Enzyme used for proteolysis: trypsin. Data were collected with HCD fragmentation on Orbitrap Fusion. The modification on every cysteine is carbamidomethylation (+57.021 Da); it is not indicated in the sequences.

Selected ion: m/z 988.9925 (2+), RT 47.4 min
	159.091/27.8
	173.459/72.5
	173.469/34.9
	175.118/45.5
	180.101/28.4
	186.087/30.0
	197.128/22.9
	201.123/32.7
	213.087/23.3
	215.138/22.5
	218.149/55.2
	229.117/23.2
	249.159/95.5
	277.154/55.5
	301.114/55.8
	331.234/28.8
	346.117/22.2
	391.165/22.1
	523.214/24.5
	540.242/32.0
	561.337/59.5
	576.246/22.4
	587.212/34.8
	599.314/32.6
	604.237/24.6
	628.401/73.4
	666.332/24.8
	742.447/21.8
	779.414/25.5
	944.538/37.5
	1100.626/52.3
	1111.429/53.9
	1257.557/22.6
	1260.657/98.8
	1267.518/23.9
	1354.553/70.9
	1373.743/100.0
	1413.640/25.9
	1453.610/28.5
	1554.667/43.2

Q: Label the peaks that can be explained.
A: 218.149 (y2 +AK), 331.234 (y3 +I), 628.401 (y6 +PSL), 742.447 (y7 +N), 944.538 (y9 +TT), 1100.626 (y11 +GV), 1260.657 (y12 +C), 1373.743 (y13 +I), 186.087 (b2 +AN), 301.114 (b3 +D), 604.237 (b6 +M(ox)GV), 201.123 (y2-17), 540.242 (b6-64), 587.212 (b6-17), 576.246 (a6)

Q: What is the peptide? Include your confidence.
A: ANDM(ox)GVICGVTTNPSLIAK (secure)

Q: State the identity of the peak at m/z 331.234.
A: m/z 331.234 is identified as y3, representing the last 3 residues (IAK), charge 1+.